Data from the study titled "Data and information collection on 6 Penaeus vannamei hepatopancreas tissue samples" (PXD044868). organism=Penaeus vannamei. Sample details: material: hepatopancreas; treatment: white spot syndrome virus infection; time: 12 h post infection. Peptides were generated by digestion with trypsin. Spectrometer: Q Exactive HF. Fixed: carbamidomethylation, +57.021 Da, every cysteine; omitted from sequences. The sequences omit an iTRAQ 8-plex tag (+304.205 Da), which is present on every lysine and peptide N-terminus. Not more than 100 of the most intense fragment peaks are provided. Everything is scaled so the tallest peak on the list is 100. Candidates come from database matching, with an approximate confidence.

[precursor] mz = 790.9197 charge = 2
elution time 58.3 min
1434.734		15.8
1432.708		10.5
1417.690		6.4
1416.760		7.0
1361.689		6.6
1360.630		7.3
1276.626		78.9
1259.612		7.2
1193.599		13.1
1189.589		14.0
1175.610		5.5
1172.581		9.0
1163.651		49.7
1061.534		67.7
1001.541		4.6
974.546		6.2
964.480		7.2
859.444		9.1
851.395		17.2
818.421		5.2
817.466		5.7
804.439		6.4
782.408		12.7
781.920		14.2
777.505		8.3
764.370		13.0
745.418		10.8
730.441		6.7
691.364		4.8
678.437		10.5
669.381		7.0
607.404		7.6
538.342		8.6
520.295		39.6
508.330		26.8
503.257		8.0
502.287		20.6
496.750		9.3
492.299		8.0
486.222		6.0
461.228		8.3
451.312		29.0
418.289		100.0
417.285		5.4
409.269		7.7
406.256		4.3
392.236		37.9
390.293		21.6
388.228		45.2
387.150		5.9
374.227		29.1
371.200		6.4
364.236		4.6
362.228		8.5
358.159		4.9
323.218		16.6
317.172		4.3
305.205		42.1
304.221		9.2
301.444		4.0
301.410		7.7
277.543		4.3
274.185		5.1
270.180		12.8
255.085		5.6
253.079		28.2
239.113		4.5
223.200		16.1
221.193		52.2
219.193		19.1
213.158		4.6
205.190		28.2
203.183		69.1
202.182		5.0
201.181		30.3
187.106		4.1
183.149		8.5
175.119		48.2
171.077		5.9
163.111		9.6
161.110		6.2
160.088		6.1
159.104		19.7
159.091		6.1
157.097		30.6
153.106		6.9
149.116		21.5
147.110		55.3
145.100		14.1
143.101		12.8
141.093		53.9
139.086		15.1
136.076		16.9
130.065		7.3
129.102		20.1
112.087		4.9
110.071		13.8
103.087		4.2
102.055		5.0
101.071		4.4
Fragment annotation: 101.071 is Q immonium, 112.087 is R-NH3 immonium, 175.119 is y1, 274.185 is y2, 371.200 is y3-NH3, 388.228 is y3, 392.236 is b1, 486.222 is y4-NH3, 492.299 is a2, 502.287 is b2-H2O, 503.257 is y4, 520.295 is b2, 730.441 is b4, 764.370 is y6, 781.920 is precursor-H2O^2, 782.408 is precursor-NH3^2, 817.466 is b5, 851.395 is y7, 964.480 is y8, 1061.534 is y9, 1175.610 is b8-H2O, 1189.589 is y10, 1193.599 is b8
Best candidate: SQPLSFNDNVR
Confidence in the match: 99%
Alternative assignments: none
Modified residues: only the fixed ones
Molecular formula: C61[13C]7H109N20[15N]O22
Calculated mass: 1579.8261 Da
Mass error: -0.8 ppm
Share of listed intensity explained: 25%
Backbone bonds with an ion: 9 of 10
Specificity: one end was not made by the enzyme
Stretches of unproven order: F6-N7